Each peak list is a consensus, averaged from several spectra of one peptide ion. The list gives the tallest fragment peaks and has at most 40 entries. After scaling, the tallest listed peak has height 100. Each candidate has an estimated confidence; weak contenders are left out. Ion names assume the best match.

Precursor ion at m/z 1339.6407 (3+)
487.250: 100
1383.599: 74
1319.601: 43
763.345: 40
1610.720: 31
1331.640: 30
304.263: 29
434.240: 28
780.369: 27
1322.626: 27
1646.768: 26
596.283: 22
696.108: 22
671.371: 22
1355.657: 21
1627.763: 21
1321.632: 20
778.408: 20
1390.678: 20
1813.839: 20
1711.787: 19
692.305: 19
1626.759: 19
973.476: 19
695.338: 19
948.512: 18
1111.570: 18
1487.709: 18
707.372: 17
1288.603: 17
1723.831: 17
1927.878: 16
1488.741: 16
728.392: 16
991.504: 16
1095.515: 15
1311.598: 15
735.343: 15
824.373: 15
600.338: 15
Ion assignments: {"434.240": "y(3)", "707.372": "y(6)", "778.408": "y(7)", "948.512": "y(9)", "1111.570": "y(10)", "1627.763": "y(15)", "1813.839": "y(16)", "1927.878": "y(17)", "728.392": "b(7)", "1610.720": "y(15)-17", "1488.741": "b(14)-17"}
Candidates:
1) EVFGPVVSVTLFDN(+0.98)EEQVVNWAN(+0.98)DSQYGLASSVWTK [70%]
2) EVFGPVVSVTLFDN(+0.98)EEQVVN(+0.98)WANDSQYGLASSVWTK [10%]
3) EVFGPVVSVTLFDNEEQVVN(+0.98)WAN(+0.98)DSQYGLASSVWTK [5%]
Localization is not certain.

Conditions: The sample was sourced from Escherichia coli. Fragmentation | HCD.